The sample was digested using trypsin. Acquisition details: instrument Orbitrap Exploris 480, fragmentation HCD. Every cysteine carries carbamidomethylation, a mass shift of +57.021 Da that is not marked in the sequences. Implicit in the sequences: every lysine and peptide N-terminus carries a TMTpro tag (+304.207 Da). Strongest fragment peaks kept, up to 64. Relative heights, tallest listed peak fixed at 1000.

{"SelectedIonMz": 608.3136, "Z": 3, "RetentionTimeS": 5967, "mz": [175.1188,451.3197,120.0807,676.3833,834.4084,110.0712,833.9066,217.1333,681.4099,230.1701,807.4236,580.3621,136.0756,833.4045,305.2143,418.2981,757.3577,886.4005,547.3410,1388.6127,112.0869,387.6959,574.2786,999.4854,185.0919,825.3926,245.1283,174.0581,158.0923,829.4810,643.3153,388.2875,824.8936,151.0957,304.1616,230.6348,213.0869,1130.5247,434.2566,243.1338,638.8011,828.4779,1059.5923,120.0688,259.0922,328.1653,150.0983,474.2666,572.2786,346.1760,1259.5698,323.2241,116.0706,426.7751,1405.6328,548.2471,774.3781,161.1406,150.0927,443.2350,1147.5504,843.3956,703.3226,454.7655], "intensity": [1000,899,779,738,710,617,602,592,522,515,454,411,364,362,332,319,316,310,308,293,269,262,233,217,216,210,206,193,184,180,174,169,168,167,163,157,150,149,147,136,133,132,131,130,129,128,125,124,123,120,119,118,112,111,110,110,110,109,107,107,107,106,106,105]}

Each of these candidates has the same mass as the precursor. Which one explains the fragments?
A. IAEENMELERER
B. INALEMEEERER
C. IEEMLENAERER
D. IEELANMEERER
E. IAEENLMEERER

C; IEEMLENAERER.

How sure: 0.99
Fragment assignments: 112.0869 [imm. R-NH3]; 158.0923 [y1-NH3]; 175.1188 [y1]; 230.6348 [y3 2+]; 304.1616 [y2]; 305.2143 [tag ion]; 387.6959 [y6 2+]; 418.2981 [b1]; 443.2350 [y3-NH3]; 547.3410 [b2]; 572.2786 [y4-NH3]; 574.2786 [y9 2+]; 638.8011 [y10 2+]; 643.3153 [y5-NH3]; 676.3833 [b3]; 703.3226 [y11 2+]; 757.3577 [y6-NH3]; 774.3781 [y6]; 807.4236 [b4]; 886.4005 [y7-NH3]; 999.4854 [y8-NH3]; 1130.5247 [y9-NH3]; 1147.5504 [y9]; 1259.5698 [y10-NH3]; 1388.6127 [y11-NH3]; 1405.6328 [y11]